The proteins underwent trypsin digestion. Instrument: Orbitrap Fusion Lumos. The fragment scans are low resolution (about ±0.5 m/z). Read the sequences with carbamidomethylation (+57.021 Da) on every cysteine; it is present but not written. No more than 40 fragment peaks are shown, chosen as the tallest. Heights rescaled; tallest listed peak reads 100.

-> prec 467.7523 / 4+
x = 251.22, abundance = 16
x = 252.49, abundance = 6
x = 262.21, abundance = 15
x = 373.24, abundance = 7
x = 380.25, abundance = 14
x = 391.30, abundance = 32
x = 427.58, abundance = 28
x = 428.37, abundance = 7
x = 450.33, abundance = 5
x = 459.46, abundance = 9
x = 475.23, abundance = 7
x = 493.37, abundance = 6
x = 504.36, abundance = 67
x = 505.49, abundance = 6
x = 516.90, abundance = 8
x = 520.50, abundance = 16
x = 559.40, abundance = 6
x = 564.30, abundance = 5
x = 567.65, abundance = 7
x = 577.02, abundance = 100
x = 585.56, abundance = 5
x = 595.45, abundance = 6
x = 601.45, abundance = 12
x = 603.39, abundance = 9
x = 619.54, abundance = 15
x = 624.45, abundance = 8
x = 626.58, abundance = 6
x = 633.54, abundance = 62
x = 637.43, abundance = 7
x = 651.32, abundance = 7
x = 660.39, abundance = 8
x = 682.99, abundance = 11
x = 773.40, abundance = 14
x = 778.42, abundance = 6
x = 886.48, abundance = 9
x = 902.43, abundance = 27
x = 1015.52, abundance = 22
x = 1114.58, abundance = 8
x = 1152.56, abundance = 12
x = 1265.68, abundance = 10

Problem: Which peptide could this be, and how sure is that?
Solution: LHEIATTRDDLVLESR
Probability correct: 0.99
Runners-up: none in contention

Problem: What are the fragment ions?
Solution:
* 251.22 = b2
* 262.21 = y2
* 373.24 = y3-H2O
* 380.25 = b3
* 391.30 = y3
* 459.46 = y12+++
* 475.23 = b4-H2O
* 493.37 = b4
* 504.36 = y4
* 505.49 = y4 isotope
* 564.30 = b5
* 577.02 = b10++
* 603.39 = y5
* 624.45 = b11-H2O++
* 633.54 = b11++
* 637.43 = a6
* 682.99 = b12++
* 1152.56 = b10
* 1265.68 = b11

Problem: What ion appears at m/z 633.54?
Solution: m/z 633.54 is labelled b11++, which refers to the first 11 residues (LHEIATTRDDL), charge 2+.